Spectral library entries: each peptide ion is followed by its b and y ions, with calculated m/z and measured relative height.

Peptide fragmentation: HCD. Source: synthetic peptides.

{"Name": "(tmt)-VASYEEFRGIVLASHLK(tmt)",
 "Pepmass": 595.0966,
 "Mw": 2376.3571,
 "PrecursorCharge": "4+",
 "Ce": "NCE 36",
 "MZ": [489.360, 376.276, 876.480, 832.964, 740.904, 797.446, 313.713, 691.369, 626.419, 357.229, 908.456, 713.451, 490.643, 779.414, 784.488, 329.239, 487.308, 606.317, 634.827, 650.371, 1025.070, 392.748, 400.276, 630.342, 583.877, 631.026, 449.290, 533.658, 668.037, 683.716, 864.504, 897.572, 945.010, 946.036, 989.552, 1055.525, 498.824],
 "relInt": [100, 83, 70, 47, 45, 40, 38, 20, 14, 13, 13, 11, 9, 9, 8, 7, 6, 5, 5, 5, 5, 4, 4, 4, 3, 3, 2, 2, 2, 2, 2, 2, 2, 2, 2, 2, 1],
 "assignment": ["y(2)", "y(1)", "b(14)²⁺", "b(13)²⁺", "b(11)²⁺", "b(12)²⁺", "y(3)²⁺", "b(10)²⁺", "y(3)", "y(4)²⁺", "b(6)", "y(4)", "y(11)³⁺", "b(5)", "y(5)", "b(1)", "b(3)", "b(8)²⁺", "b(9)²⁺", "b(4)", "y(16)²⁺", "y(5)²⁺", "b(2)", "b(15)³⁺", "y(9)²⁺", "y(14)³⁺", "y(6)²⁺", "y(12)³⁺", "b(16)³⁺", "y(16)³⁺", "y(13)²⁺", "y(6)", "b(15)²⁺", "y(14)²⁺", "y(15)²⁺", "b(7)", "y(7)²⁺"]}

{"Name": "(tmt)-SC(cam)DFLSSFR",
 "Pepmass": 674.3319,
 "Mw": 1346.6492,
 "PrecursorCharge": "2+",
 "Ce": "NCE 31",
 "MZ": [592.260, 756.404, 175.119, 739.328, 852.412, 939.444, 1026.476, 1173.545, 1031.462, 317.202, 496.251, 477.233, 871.431, 322.187, 609.336, 409.219],
 "relInt": [100, 96, 39, 31, 29, 20, 19, 15, 14, 11, 7, 6, 6, 5, 5, 4],
 "assignment": ["b(3)", "y(6)", "y(1)", "b(4)", "b(5)", "b(6)", "b(7)", "b(8)", "y(8)", "b(1)", "y(4)", "b(2)", "y(7)", "y(2)", "y(5)", "y(3)"]}

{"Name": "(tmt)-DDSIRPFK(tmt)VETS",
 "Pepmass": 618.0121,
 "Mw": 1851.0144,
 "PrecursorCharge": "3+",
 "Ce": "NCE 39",
 "MZ": [460.224, 547.256, 345.197, 696.906, 408.724, 754.420, 1036.588, 660.340, 207.098, 792.466, 106.050, 653.390, 1060.562, 518.797, 596.848, 816.441, 939.535],
 "relInt": [100, 88, 84, 48, 40, 28, 28, 24, 12, 12, 8, 8, 8, 4, 4, 4, 4],
 "assignment": ["b(2)", "b(3)", "b(1)", "y(10)²⁺", "b(5)²⁺", "y(11)²⁺", "y(7)", "b(4)", "y(2)", "y(5)", "y(1)", "y(9)²⁺", "b(7)", "y(7)²⁺", "y(8)²⁺", "b(5)", "y(6)"]}

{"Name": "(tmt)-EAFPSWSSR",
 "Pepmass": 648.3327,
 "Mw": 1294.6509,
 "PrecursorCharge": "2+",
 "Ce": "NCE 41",
 "MZ": [577.318, 430.250, 359.213, 175.119, 761.403, 719.347, 937.453, 262.151, 866.416, 349.183, 535.262, 674.371, 622.294, 947.482, 360.177, 1034.514],
 "relInt": [100, 86, 67, 55, 37, 35, 31, 14, 10, 9, 9, 7, 4, 3, 1, 1],
 "assignment": ["b(3)", "b(2)", "b(1)", "y(1)", "b(5)", "y(6)", "y(8)", "y(2)", "y(7)", "y(3)", "y(4)", "b(4)", "y(5)", "b(6)", "y(6)²⁺", "b(7)"]}

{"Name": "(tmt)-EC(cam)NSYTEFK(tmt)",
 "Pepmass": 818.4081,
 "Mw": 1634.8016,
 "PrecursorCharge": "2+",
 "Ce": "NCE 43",
 "MZ": [359.213, 376.276, 523.344, 720.318, 633.286, 519.243, 883.382, 753.434, 652.387, 984.429, 1113.472, 916.498, 1003.530, 1260.540, 1277.603, 1117.573],
 "relInt": [100, 81, 68, 56, 52, 42, 32, 30, 27, 23, 22, 11, 10, 8, 6, 5],
 "assignment": ["b(1)", "y(1)", "y(2)", "b(4)", "b(3)", "b(2)", "b(5)", "y(4)", "y(3)", "b(6)", "b(7)", "y(5)", "y(6)", "b(8)", "y(8)", "y(7)"]}